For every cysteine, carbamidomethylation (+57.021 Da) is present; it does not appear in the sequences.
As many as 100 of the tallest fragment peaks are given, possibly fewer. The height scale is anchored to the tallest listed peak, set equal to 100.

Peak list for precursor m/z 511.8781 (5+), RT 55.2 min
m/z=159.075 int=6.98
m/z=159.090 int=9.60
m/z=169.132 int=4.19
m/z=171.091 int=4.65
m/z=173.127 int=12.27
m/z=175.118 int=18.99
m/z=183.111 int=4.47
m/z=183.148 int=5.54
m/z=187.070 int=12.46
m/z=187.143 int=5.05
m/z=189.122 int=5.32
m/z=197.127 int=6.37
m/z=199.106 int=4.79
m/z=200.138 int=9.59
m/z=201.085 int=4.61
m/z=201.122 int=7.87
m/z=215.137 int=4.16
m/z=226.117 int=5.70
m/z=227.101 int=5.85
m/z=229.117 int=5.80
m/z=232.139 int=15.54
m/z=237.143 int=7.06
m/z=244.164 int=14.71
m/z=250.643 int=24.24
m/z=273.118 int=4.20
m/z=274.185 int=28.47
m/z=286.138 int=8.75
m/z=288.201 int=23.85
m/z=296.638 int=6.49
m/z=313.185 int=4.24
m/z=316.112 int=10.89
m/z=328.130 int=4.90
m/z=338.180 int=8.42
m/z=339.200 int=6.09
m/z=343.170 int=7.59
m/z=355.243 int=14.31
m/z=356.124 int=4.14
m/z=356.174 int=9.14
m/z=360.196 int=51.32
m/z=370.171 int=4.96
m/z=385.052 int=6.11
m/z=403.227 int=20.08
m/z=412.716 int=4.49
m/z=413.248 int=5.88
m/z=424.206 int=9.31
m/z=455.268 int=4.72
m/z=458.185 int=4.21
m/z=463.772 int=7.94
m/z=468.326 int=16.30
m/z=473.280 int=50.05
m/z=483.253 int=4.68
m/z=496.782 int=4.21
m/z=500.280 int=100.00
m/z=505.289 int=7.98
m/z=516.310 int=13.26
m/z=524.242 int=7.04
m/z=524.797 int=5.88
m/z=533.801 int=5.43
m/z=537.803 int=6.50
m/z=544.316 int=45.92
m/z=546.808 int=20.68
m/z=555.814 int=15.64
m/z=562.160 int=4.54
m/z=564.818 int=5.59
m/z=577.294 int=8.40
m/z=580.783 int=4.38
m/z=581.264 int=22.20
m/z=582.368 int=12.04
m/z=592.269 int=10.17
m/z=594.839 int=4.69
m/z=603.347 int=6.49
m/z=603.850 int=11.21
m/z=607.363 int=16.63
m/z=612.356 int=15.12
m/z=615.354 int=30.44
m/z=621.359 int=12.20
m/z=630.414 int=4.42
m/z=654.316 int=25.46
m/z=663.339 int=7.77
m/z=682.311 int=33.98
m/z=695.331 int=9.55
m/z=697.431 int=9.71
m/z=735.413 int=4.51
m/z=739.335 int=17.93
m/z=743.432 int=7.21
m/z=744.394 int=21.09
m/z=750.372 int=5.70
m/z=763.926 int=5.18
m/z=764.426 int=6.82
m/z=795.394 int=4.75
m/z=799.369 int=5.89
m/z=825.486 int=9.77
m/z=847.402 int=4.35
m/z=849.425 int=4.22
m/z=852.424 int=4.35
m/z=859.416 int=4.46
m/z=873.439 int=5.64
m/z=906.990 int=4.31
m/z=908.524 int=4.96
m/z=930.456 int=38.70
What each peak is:
175.118 y1 +R
232.139 y2 +G
360.196 y3 +Q
473.280 y4 +I
237.143 y4(2+)
544.316 y5 +A
615.354 y6 +A
744.394 y7 +E
873.439 y8 +E
930.456 y9 +G
355.243 b3 +RVV
468.326 b4 +I
582.368 b5 +N
825.486 b7 +KD
413.248 b7(2+)
463.772 b8(2+) +T
564.818 b10(2+) +TT
621.359 b11(2+) +I
735.413 b13(2+) +ID
763.926 b14(2+) +G
343.170 y3-NH3
455.268 y4-H2O
908.524 b8-H2O
505.289 b9-H2O(2+)
555.814 b10-H2O(2+)
612.356 b11-H2O(2+)
286.138 int(IDG)
313.185 int(AIQ)
316.112 int(GEE)
764.426 b14(2+) 13C
Best candidate: RVVINKDTTTIIDGVGEEAAIQGR
Confidence: 99%
Neutral mass: 2554.354 Da | Residues the ladder does not order: R1-V3, K6-D7, I12-D13

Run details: Peptides were generated by digestion with trypsin. The instrument was Orbitrap Fusion Lumos, and the fragmentation method was HCD.